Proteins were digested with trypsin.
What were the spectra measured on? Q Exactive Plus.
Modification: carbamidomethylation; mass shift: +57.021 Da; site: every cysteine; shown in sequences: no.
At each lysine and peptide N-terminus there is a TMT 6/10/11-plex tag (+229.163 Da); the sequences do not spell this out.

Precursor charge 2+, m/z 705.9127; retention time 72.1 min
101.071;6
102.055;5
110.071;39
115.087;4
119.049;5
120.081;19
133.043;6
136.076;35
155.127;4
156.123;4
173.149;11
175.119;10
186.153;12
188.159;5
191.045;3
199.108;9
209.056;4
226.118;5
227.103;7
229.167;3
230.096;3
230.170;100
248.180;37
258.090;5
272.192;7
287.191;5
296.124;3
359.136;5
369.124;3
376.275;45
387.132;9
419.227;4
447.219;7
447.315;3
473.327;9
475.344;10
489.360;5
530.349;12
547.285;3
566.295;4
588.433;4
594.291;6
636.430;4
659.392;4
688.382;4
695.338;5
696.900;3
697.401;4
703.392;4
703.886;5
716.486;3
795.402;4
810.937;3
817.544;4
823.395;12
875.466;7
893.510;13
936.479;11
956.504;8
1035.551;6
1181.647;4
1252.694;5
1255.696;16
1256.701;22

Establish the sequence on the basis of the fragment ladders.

Since the precursor at m/z 705.9127 has charge 2+, its neutral mass is 1409.811 Da.

y fragments, read from the C-terminus, starting with one water and one proton (19.018):
y1 376.275: +357.257 = K(+229.16)
y2 475.344: +99.069 = V
y3 588.433: +113.089 = L/I
y4 716.486: +128.053 = Q
End of the y ladder to MH+: 694.33 = a gap of unknown composition

Here is the b series, read from the N-terminus and starting from a proton (1.007):
b1 287.191: +286.184 = G with the terminal +229.16
b2 447.219: +160.028 = C(+57.02)
b3 594.291: +147.072 = F
b4 695.338: +101.047 = T
b5 823.395: +128.057 = Q
b6 936.479: +113.084 = L/I
b7 1035.551: +99.072 = V
The gap from the last b ion to the whole peptide (MH+, less water) is 357.26, which corresponds to K(+229.16)

GCFTQLVK is the matched peptide, and its calculated mass is 1409.811 Da. Note that the steps do not separate L from I.

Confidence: confident
Annotation:
| m/z | ion |
|---|---|
| 376.275 | y1 |
| 475.344 | y2 |
| 588.433 | y3 |
| 716.486 | y4 |
| 287.191 | b1 |
| 447.219 | b2 |
| 594.291 | b3 |
| 695.338 | b4 |
| 823.395 | b5 |
| 936.479 | b6 |
| 1035.551 | b7 |
| 419.227 | a2 |
| 566.295 | a3 |
| 795.402 | a5 |
| 696.900 | parent-H2O^2 |
| 697.401 | parent-NH3^2 |
| 101.071 | imm Q |
| 120.081 | imm F |
| 133.043 | imm C(cam) |
| 230.170 | tag ion |